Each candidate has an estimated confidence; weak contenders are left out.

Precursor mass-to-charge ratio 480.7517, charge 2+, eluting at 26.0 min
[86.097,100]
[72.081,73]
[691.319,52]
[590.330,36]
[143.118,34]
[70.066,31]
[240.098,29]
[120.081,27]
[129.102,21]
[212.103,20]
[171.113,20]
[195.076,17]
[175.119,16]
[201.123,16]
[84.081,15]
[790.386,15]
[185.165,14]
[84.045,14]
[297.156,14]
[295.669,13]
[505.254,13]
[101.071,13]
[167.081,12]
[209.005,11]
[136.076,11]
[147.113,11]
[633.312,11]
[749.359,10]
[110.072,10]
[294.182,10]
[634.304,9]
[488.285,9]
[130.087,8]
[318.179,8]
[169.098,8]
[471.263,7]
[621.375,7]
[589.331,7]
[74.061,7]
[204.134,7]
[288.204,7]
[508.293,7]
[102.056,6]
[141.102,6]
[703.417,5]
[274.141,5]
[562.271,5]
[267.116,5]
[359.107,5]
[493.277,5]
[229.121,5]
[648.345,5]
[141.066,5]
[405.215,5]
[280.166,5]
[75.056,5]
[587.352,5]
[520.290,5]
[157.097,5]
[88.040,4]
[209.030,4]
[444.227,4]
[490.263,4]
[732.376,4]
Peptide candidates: {"GLVGEC[Carbamidomethyl]GLR": "near certain"}
Mods: carbamidomethylation on C6; Precursor error: +3.1 ppm; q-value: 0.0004; Taxon: Toxoplasma gondii; Order not shown by the fragments: G1-L2, C6-G7
Identified fragments: 72.081 = immonium V; 84.045 = immonium E-H2O; 86.097 = immonium L/I; 102.056 = immonium E; 143.118 = a(2); 171.113 = b(2); 175.119 = y(1); 288.204 = y(2); 505.254 = y(4); 634.304 = y(5); 691.319 = y(6); 790.386 = y(7)

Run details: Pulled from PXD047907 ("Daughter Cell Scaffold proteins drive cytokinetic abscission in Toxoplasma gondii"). Organism of origin: Toxoplasma gondii GT1. Experimental condition: material: tachyzoites. Protease used: trypsin. Mass spectrometer used: Q Exactive.